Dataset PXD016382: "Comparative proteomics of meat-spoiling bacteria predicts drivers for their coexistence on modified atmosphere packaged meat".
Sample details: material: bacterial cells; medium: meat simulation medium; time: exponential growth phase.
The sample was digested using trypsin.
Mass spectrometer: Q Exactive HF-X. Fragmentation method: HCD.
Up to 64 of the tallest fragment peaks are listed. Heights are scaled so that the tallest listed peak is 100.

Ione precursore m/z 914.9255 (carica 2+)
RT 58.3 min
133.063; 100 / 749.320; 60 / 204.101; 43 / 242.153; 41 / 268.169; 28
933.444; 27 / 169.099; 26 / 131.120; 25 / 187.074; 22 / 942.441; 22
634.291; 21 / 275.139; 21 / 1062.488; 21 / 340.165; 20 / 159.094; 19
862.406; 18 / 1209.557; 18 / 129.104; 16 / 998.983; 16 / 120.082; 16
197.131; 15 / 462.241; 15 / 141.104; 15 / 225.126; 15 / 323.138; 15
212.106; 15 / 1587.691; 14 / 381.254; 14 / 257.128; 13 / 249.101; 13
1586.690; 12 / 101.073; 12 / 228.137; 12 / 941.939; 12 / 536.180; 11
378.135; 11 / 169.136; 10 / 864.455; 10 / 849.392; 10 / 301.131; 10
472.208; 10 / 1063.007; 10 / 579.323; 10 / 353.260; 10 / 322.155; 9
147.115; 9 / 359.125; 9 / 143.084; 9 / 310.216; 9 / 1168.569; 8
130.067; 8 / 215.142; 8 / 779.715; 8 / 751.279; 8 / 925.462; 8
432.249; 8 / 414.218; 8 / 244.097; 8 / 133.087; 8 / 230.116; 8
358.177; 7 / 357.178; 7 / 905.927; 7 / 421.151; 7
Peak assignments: y4+ 432.249, y5+ +F 579.323, y8+ +GDI 864.455, b2+ +(pyro)-QH 249.101, b4+ +GD 421.151, b5+ +D 536.180, b8+ +SGA 751.279, precursor-H2O++ 905.927, imm Q 101.073, imm F 120.082
Plausible peptides:
#1 (pyro)-QHGDDSGATLGDIFGDKL (90%)
Modified residues: cyclisation to pyroglutamate on the N-terminus; Chemical formula: C78H117N21O30; Theoretical neutral mass: 1827.8275 Da; Precursor error: +4.9 ppm; Explained intensity: 10%; Source protein: 30S ribosomal protein S1 (rpsA, A0AB35G0T7); Order not fixed by the main ion series: Q1-H2, G3-D4, S6-A8, T9-L10, G11-I13, G15-L18